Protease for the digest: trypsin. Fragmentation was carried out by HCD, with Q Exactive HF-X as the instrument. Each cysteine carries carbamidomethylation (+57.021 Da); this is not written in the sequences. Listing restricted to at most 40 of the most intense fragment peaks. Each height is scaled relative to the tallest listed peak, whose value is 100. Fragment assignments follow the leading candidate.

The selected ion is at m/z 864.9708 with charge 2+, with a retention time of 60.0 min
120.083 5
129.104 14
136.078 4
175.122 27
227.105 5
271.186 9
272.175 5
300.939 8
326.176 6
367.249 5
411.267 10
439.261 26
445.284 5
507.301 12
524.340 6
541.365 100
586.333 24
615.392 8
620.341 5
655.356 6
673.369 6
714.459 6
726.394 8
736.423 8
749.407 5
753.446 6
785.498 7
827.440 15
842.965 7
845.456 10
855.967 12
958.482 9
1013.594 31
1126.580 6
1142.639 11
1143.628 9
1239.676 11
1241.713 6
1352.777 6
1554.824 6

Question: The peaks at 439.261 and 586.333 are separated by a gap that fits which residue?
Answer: Between the peaks lies a gap of 147.072, matching phenylalanine (F), for which the residue mass is 147.068.

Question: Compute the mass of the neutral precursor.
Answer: With 1.00728 as the proton mass, (m/z − 1.00728) × 2 = 1727.927 Da.

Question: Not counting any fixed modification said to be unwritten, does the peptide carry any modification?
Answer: Yes. Mods: cyclisation to pyroglutamate on the N-terminus.

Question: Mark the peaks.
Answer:
* 175.122 = y1
* 541.365 = y4
* 753.446 = y6
* 326.176 = b3
* 439.261 = b4
* 586.333 = b5
* 673.369 = b6
* 845.456 = b8
* 1554.824 = b14
* 524.340 = y4-NH3
* 736.423 = y6-NH3
* 1126.580 = y10-NH3
* 655.356 = b6-H2O
* 726.394 = b7-H2O
* 827.440 = b8-H2O
* 958.482 = b9-H2O
* 411.267 = a4
* 855.967 = p-H2O 2+
* 367.249 = int PIR
* 120.083 = F immonium

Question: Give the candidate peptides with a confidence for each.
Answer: [-17.0265]-QTLLFSATMPDPIRR
ID confidence: 99%

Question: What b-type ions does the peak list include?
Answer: b3, b4, b5, b6, b8 and b14.

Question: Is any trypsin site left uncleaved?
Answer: 1, located after R14.

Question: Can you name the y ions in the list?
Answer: y1, y4 and y6.

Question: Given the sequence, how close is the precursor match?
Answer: Theoretical m/z 864.9587; mass error +14.0 ppm.